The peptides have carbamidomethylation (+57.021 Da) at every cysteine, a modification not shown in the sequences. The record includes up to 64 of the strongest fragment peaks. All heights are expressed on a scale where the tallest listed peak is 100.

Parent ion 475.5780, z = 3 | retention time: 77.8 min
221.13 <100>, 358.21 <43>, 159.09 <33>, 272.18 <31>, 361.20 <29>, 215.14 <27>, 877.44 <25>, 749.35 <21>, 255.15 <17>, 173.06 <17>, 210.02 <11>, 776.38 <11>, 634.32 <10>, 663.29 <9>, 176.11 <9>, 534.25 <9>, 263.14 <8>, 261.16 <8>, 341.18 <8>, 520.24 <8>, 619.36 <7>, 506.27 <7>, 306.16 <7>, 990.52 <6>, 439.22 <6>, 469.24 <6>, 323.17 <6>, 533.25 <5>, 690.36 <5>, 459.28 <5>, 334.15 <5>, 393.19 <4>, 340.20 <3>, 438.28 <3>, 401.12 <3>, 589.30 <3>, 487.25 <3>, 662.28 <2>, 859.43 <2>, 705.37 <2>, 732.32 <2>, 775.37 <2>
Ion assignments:
- 261.16: y2
- 358.21: y3
- 487.25: y4
- 634.32: y5
- 749.35: y6
- 877.44: y7
- 439.22: y7(2+)
- 990.52: y8
- 340.20: y3-H2O
- 341.18: y3-NH3
- 469.24: y4-H2O
- 732.32: y6-NH3
- 859.43: y7-H2O
- 221.13: a2
- 306.16: int. FW-CO
- 334.15: int. FW
- 520.24: int. KDFE
- 159.09: Imm-W
Possible peptides:
* TFWIKDFEPNK [99%]
Mods: none
Calculated mass: 1423.7136 Da
Explained intensity: 56%
Bonds covered: 7 of 10
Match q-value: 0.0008
Organism: Salmo salar
Measured neutral mass: 1423.712 Da
Order not fixed by the main ion series: T1-W3, N10-K11

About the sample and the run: The sample was obtained from Salmo salar. Plasma diluted to 40 µg protein, in-solution trypsin digestion, ZipTip C18 cleanup; nanoLC on 50 cm Acclaim PepMap C18 coupled to Q Exactive, DDA top-10 HCD, label-free MS1 quantification with MaxQuant. Proteins were subjected to digestion with trypsin. Mass spectrometer used: Q Exactive.